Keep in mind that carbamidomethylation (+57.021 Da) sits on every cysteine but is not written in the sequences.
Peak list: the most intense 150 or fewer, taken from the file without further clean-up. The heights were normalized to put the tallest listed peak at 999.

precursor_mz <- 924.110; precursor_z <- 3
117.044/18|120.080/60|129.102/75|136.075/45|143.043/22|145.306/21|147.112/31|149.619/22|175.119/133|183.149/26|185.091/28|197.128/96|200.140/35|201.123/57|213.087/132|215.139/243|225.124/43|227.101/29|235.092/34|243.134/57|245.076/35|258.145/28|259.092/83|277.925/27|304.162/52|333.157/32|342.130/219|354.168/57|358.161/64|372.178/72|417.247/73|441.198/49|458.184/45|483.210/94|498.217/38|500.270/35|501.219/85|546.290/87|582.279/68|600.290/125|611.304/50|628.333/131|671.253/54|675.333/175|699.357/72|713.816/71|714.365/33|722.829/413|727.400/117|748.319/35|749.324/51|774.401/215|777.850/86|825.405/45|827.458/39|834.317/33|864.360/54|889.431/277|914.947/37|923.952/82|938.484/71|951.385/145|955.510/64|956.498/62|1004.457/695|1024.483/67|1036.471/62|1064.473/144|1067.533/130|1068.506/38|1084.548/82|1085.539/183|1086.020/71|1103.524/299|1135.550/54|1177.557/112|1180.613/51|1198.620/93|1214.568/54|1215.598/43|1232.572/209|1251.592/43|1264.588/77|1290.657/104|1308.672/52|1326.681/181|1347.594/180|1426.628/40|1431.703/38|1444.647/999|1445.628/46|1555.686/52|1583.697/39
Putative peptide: EIEEVVKEELQPDEVDDVEEIER
Estimated probability: 0.99
Mods: none; Share of listed intensity explained: 76%; Bonds covered: 21 of 22; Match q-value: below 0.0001; Protein match: UDP-N-acetylmuramoyl-L-alanyl-D-glutamate--2,6-diaminopimelate ligase MurE homolog, chloroplastic (KIW84_070875, A0A9D4ZSV2); Protein positions: 155-177; Measured neutral mass: 2769.308 Da; Residues whose order the peaks leave open: E1-I2
Fragment annotation: 175.119 y1 | 185.091 internal PD-CO | 213.087 internal PD | 215.139 a2 | 225.124 b2-H2O | 243.134 b2 | 245.076 internal DE | 258.145 internal KE | 259.092 internal EE | 304.162 y2 | 342.130 internal PDE | 354.168 b3-H2O | 358.161 internal EEV | 372.178 b3 | 417.247 y3 | 441.198 internal PDEV | 483.210 b4-H2O | 500.270 internal KEEL | 501.219 b4 | 546.290 y4 | 582.279 b5-H2O | 600.290 b5 | 671.253 internal PDEVDD | 675.333 y5 | 699.357 b6 | 713.816 y12-H2O++ | 722.829 y12++ | 774.401 y6 | 777.850 y13-H2O++ | 825.405 b14-H2O++ | 827.458 b7 | 889.431 y7 | 938.484 b8-H2O | 956.498 b8 | 1004.457 y8 | 1067.533 b9-H2O | 1068.506 b9-NH3 | 1085.539 b9 | 1086.020 y18++ | 1103.524 y9 | 1135.550 y19++ | 1177.557 b20++ | 1180.613 b10-H2O | 1198.620 b10 | 1214.568 y10-H2O | 1232.572 y10 | 1264.588 y21++ | 1308.672 b11-H2O | 1326.681 b11 | 1347.594 y11 | 1426.628 y12-H2O | 1444.647 y12 | 1555.686 y13-NH3

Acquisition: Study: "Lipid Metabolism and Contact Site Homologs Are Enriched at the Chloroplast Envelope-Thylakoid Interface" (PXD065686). The material is from Lathyrus oleraceus. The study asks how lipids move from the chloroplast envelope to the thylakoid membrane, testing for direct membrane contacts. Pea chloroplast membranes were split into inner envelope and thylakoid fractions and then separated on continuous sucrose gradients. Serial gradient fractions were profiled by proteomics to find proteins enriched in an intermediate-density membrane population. Experimental condition: material: chloroplast membrane fraction; extract: sucrose gradient membrane fraction, in-gel tryptic digest. enzyme=trypsin. Instrument for these spectra: Orbitrap Eclipse.